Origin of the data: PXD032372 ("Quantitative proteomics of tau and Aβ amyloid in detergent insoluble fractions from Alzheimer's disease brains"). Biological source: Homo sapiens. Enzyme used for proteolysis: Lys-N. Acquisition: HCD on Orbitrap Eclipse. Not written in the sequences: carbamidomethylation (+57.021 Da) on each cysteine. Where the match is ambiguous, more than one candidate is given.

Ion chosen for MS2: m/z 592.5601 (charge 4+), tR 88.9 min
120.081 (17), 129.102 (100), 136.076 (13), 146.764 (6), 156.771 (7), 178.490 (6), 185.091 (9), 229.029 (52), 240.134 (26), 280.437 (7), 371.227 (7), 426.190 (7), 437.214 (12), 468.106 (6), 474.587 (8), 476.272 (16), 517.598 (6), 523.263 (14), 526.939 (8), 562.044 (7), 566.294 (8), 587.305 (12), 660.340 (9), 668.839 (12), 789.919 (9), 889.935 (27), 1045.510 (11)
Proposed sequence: KAM[Oxidation]REENGLKYIEEAIEKLS, very likely, 90%
PTMs: oxidation on M3 | Chemical formula: C102H171N27O35S | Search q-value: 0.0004 | Protein match: Glutamine synthetase (GLUL, P15104) | Protein positions: 259-278 | Order not shown by the fragments: K1-L9, I12-E13, E14-A15, E17-S20
What each peak is: {"136.076": "imm. Y", "371.227": "internal IEK", "476.272": "y4", "523.263": "b9++", "526.939": "b13+++", "587.305": "b10++", "668.839": "b11++", "889.935": "b15++", "1045.510": "b9"}